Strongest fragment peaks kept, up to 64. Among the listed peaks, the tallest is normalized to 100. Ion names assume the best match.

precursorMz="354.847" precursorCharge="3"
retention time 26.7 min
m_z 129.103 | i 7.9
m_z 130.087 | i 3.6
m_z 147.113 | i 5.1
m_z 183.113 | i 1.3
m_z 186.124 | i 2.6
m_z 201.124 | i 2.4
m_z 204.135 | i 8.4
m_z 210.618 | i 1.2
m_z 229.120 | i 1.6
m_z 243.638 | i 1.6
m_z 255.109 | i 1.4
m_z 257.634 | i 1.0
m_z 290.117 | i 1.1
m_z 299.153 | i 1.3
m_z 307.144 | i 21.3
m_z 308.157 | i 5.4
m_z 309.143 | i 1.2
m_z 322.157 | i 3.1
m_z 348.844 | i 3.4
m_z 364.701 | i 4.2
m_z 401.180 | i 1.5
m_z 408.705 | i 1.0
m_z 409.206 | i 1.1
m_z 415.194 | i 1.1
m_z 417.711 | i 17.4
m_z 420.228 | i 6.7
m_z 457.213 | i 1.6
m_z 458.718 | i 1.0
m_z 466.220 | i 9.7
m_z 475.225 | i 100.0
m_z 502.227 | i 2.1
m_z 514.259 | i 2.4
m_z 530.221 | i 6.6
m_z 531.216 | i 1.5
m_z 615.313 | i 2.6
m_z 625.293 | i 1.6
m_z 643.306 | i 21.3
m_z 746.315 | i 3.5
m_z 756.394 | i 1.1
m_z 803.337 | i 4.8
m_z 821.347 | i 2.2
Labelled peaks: 147.113 y1 +K; 307.144 y2 +C(cam); 420.228 y3 +I; 210.618 y3(2+); 417.711 y6(2+) +REQ(deam); 475.225 y7(2+) +D; 229.120 b2 +ID; 514.259 b4 +RE; 257.634 b4(2+); 643.306 b5 +Q(deam); 322.157 b5(2+); 756.394 b6 +I; 458.718 b7(2+) +C(cam); 129.103 y1-H2O; 130.087 y1-NH3; 290.117 y2-NH3; 408.705 y6-H2O(2+); 466.220 y7-H2O(2+); 625.293 b5-H2O; 201.124 a2; 615.313 a5; 348.844 p-H2O(3+); 401.180 internal DRE; 415.194 internal REQ(deam); 530.221 internal DREQ(deam)
Suggested sequence: IDREQ(deam)IC(cam)K
ID confidence: 0.99
Lower-ranked matches: nothing close
Modifications: deamidation on Q5 and carbamidomethylation on C7; Molecular formula: C43H75N13O16S; Matched intensity: 84%; Bonds covered: 6 of 7; Observed mass: 1061.519 Da; Order not fixed by the main ion series: R3-E4

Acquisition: Species sampled: Homo sapiens. The digestion used trypsin. Fragmentation was carried out by HCD.